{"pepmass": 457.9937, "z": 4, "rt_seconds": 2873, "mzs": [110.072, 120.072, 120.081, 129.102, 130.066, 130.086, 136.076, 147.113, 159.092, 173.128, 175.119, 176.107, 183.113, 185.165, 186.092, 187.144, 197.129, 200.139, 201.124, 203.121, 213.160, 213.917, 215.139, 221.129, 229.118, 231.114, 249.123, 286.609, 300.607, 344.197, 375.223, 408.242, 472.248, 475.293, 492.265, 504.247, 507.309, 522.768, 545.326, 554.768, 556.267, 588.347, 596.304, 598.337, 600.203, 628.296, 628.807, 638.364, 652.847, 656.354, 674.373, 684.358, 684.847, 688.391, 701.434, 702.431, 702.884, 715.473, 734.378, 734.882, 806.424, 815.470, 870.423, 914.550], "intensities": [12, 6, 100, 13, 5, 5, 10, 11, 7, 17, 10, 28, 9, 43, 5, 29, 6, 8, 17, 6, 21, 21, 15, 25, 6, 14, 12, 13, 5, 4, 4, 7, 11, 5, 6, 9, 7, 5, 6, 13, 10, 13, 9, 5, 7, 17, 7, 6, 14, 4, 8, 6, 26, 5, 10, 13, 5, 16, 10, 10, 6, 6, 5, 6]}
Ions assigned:
y1: 175.119
y4: 556.267
y4+++: 186.092
y5: 684.358
y7: 870.423
y8++: 504.247
y9++: 554.768
y10++: 628.296
y11++: 684.847
y12++: 734.378
b2: 249.123
y4-CH4SO: 492.265
y7-CH4SO: 806.424
y8-CH4SO++: 472.248
y9-CH4SO++: 522.768
y10-CH4SO++: 596.304
y11-CH4SO++: 652.847
b2-H2O: 231.114
b3-H2O: 344.197
a2: 221.129
H immonium: 110.072
F immonium: 120.081
y12++ 13C: 734.882
Peptide: FTLVLFTHADKPHM[+15.9949]R (99%)
Modified residues: oxidation on M14
Chemical formula: C84H129N23O21S
Precursor error: +0.2 ppm
Cleavages seen: 10 of 14
Protein's organism: Danio rerio
Neutral mass: 1827.946 Da

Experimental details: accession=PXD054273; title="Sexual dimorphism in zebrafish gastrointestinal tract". The origin of the sample is Danio rerio. Recorded for this sample: material: gastrointestinal tract. The peptides come from proteins digested with trypsin. The fragmentation method was HCD, and the measurements were made on Q Exactive HF.